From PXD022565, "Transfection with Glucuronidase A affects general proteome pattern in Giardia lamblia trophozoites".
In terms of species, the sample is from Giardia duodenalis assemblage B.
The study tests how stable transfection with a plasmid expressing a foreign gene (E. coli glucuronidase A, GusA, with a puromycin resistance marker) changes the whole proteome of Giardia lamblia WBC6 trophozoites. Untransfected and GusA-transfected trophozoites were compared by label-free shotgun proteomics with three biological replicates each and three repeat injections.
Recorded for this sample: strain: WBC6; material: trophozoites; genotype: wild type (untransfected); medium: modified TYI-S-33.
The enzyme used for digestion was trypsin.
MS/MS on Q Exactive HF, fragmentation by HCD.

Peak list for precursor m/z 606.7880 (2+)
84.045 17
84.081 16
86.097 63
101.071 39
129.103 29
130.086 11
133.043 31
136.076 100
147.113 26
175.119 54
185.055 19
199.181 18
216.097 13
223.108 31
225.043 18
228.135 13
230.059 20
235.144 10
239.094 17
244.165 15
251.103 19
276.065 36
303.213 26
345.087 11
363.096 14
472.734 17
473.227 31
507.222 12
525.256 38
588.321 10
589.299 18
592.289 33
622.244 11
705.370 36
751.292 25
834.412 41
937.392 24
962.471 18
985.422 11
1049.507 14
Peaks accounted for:
| m/z | ion |
|---|---|
| 84.05 | E-H2O immonium |
| 84.08 | K-NH3 immonium |
| 86.10 | L/I immonium |
| 101.07 | Q immonium |
| 133.04 | C(cam) immonium |
| 136.08 | Y immonium |
| 175.12 | y1 |
| 216.10 | int(SQ) |
| 223.11 | a2 |
| 251.10 | b2 |
| 303.21 | y2 |
| 472.73 | y7-H2O++ |
| 473.23 | y7-NH3++ |
| 525.26 | y8++ |
| 592.29 | y4 |
| 705.37 | y5 |
| 834.41 | y6 |
| 962.47 | y7 |
| 1049.51 | y8 |
Hits: {"YSQELC(cam)EKR": "99%"}
Elemental formula: C50H81N15O18S; Precursor mass error: +0.8 ppm; Intensity explained: 63%; Backbone bonds with an ion: 7 of 8; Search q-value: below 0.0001